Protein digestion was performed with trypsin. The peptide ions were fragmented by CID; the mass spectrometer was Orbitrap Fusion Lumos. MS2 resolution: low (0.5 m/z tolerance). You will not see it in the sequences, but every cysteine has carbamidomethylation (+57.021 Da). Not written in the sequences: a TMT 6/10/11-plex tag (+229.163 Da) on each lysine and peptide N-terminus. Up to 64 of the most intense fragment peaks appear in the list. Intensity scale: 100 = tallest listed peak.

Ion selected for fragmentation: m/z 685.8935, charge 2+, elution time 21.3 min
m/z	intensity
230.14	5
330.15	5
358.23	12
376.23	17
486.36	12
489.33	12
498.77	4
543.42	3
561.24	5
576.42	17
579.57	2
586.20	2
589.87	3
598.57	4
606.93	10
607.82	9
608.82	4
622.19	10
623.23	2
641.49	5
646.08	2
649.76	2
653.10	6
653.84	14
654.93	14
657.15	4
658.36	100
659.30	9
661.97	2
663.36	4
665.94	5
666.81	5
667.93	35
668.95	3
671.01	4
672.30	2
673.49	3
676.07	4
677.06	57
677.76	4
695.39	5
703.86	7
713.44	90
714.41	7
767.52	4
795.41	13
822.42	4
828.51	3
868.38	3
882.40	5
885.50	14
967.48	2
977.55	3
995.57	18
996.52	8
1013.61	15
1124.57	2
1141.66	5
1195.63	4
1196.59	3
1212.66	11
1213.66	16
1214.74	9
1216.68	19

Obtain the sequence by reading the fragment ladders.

The precursor, m/z 685.8935 with charge state 2+, has neutral mass 1369.772 Da.

y ladder, starting at 19.018 for water plus a proton, read from the C-terminus:
y1 376.23: +357.21 = K(+229.16)
y2 489.33: +113.10 = L/I
y3 576.42: +87.09 = S
y4 713.44: +137.02 = H
y5 828.51: +115.07 = D
y6 885.50: +56.99 = G
y7 1013.61: +128.11 = Q
Remainder from the last y ion to MH+: 357.17 = Q with the terminal +229.16

b series from the N-terminal end, starting value H+ (1.007):
b1 358.23: +357.22 = Q with the terminal +229.16
b2 486.36: +128.13 = Q
b3 543.42: +57.06 = G
b4 658.36: +114.94 = D
b5 795.41: +137.05 = H
b6 882.40: +86.99 = S
b7 995.57: +113.17 = L/I
From the last b ion to the whole peptide (MH+ - H2O): 357.20 = K(+229.16)

We match the spectrum to QQGDHSLK, calculated mass 1369.772 Da. The masses do not tell L from I, so that choice is not read from the ladders.

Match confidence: 0.99
Matched peaks:
ion	m/z
a1	330.15
b1	358.23
y1	376.23
b2	486.36
y2	489.33
b3	543.42
y3	576.42
b4	658.36
b4 isotope	659.30
p-H2O^2	677.06
y4-H2O	695.39
y4	713.44
y4 isotope	714.41
b5	795.41
y5	828.51
b6	882.40
y6	885.50
a7	967.48
b7-H2O	977.55
b7	995.57
y7	1013.61